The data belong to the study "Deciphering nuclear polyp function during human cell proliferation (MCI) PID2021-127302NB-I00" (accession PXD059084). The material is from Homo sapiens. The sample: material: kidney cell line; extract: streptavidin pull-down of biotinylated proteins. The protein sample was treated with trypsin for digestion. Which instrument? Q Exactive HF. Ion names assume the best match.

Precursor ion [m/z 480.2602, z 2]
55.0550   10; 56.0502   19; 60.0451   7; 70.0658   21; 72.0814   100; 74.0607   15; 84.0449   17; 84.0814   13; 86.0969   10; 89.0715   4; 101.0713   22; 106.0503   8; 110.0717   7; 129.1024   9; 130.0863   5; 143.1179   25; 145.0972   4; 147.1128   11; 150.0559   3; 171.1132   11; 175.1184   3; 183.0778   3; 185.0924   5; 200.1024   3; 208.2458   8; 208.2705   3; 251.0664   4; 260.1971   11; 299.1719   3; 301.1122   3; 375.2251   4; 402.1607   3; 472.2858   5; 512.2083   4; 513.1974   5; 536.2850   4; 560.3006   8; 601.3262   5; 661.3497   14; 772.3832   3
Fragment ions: y1 147.1128, y2 260.1971, y3 375.2251, y5 560.3006, y6 661.3497, b2 171.1132, b3 299.1719, y1-H2O 129.1024, y1-NH3 130.0863, y7-NH3 772.3832, a2 143.1179, internal AQ 200.1024, internal GQD 301.1122, internal TGQD 402.1607, immonium V 72.0814, immonium T 74.0607, immonium Q-NH3 84.0449, immonium K-NH3 84.0814, immonium L/I 86.0969, immonium Q 101.0713
Candidate: VAQTGQDLK (secure, 99%)
Mods: none | Molecular formula: C40H70N12O15 | Share of listed intensity explained: 69% | Backbone bonds with an ion: 6 of 8 | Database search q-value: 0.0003 | Protein match: Translation initiation factor eIF2B subunit alpha (EIF2B1, Q14232) | Protein positions: 259-267 | Neutral mass: 958.506 Da